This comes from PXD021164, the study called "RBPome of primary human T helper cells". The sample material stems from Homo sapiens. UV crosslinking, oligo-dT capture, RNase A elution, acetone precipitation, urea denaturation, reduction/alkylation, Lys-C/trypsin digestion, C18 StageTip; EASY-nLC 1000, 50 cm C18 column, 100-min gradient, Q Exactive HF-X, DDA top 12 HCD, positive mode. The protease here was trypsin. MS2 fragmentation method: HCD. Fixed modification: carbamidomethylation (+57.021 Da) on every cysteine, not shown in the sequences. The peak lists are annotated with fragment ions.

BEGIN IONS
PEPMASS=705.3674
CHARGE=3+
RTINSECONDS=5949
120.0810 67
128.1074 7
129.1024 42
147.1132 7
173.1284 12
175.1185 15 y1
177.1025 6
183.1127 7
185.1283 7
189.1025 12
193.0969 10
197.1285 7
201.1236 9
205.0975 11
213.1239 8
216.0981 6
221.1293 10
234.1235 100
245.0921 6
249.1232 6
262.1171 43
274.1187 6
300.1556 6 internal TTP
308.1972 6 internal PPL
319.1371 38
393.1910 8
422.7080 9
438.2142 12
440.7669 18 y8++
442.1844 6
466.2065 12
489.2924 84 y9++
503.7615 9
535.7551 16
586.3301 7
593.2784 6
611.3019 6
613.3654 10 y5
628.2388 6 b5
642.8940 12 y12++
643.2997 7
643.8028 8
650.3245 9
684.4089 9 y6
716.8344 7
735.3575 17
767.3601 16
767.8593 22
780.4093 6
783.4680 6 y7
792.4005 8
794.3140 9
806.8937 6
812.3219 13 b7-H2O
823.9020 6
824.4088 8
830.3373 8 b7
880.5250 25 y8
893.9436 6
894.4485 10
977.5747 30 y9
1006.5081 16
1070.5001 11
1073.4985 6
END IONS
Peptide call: N[Deamidated]HM[Oxidation]DITTPPLPPVAPEVLR - 0.85 or something else - 0.15
PTMs: deamidation on N1 and oxidation on M3
Calculated monoisotopic mass: 2113.0878 Da
Intensity explained: 26%
Bond coverage: 8 of 18
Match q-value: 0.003
Taxon: Homo sapiens
Stretches of unproven order: N1-I5, P8-L10, P15-L18